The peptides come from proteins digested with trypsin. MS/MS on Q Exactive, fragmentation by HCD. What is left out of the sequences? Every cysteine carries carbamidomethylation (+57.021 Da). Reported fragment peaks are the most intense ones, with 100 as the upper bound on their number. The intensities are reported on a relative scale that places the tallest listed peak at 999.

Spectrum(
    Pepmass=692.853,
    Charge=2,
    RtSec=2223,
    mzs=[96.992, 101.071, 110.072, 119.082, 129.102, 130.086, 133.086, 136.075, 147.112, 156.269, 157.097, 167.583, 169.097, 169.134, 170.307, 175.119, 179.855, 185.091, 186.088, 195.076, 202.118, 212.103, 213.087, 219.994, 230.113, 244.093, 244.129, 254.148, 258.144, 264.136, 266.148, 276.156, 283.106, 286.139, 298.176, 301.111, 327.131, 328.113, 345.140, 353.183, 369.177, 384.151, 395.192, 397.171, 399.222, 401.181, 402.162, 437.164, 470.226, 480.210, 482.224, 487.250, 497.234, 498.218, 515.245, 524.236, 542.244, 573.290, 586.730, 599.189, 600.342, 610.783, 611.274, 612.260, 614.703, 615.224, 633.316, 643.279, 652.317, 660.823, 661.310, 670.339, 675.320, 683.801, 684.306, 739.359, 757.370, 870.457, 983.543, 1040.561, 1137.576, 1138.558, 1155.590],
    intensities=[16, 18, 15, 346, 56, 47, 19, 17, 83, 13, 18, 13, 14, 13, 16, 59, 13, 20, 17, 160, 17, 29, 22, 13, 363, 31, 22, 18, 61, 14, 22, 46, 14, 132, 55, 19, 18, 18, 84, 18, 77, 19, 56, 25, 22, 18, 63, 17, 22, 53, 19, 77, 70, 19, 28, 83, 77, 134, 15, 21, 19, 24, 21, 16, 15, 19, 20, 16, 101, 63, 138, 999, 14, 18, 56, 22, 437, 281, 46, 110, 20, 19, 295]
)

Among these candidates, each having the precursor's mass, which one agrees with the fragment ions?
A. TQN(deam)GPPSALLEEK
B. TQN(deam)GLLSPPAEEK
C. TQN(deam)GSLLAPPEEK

Choice B, TQN(deam)GLLSPPAEEK. The b and y ion matches total 8 for A, 13 for B and 9 for C.

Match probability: 99%
Ion assignments:
ion	m/z
y_1	147.112
y_2	276.156
y_5	573.290
y_6	670.339
y_7	757.370
y_8	870.457
y_9	983.543
y_10	1040.561
y_11	1155.590
b_2	230.113
b_3	345.140
b_4	402.162
b_5	515.245
y_1-H2O	129.102
y_1-NH3	130.086
y_2-H2O	258.144
y_7-H2O	739.359
y_11-H2O	1137.576
y_11-NH3	1138.558
y_12-H2O 2+	633.316
b_2-H2O	212.103
b_2-NH3	213.087
b_3-H2O	327.131
b_3-NH3	328.113
b_4-H2O	384.151
b_5-H2O	497.234
b_5-NH3	498.218
a_2	202.118
a_5	487.250
int SP-CO	157.097
int PA	169.097
int SP	185.091
int QN(deam)	244.093
int PPA	266.148
int N(deam)GL	286.139
int LSP	298.176
int SPPA	353.183
int PPAE	395.192
int N(deam)GLL	399.222
int PPAEE	524.236
imm Q	101.071